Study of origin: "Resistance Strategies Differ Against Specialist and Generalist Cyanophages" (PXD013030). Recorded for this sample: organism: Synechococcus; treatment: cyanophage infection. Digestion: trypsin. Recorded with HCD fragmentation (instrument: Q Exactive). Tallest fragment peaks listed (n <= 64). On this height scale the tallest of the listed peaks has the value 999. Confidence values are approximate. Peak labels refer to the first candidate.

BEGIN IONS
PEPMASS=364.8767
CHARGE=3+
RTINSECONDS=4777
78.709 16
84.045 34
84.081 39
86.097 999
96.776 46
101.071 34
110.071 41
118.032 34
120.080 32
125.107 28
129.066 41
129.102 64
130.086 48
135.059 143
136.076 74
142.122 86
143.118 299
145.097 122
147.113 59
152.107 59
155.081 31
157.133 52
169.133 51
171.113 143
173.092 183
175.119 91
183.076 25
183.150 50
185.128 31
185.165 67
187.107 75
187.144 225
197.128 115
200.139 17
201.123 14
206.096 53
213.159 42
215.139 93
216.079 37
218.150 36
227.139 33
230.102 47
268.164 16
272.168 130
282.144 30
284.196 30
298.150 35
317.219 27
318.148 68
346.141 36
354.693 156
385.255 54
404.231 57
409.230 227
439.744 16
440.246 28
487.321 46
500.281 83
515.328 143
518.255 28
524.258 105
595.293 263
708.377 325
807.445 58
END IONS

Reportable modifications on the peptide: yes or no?
No, nothing to report.

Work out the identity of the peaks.
immonium L/I (86.097) | immonium H (110.071) | int(AV-CO) (143.118) | int(TA-CO) (145.097) | int(TA-H2O) (155.081) | int(LA-CO) (157.133) | int(AV) (171.113) | int(TA) (173.092) | y1 (175.119) | int(LA) (185.128) | int(VL-CO) (185.165) | a2 (187.144) | b2-H2O (197.128) | int(VL) (213.159) | b2 (215.139) | b3-H2O (268.164) | y2 (272.168) | int(AVL) (284.196) | y5^2 (298.150) | y6^2 (354.693) | y7^2 (404.231) | y3 (409.230) | y8^2 (439.744) | y4 (524.258) | y5 (595.293) | y6 (708.377) | y7 (807.445)

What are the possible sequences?
LTAVLADHPR - 0.99

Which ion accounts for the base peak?
For m/z 86.097, the assignment is immonium L/I: the immonium ion of leucine or isoleucine.

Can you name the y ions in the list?
y1, y2, y3, y4, y5, y6, y7 and y8.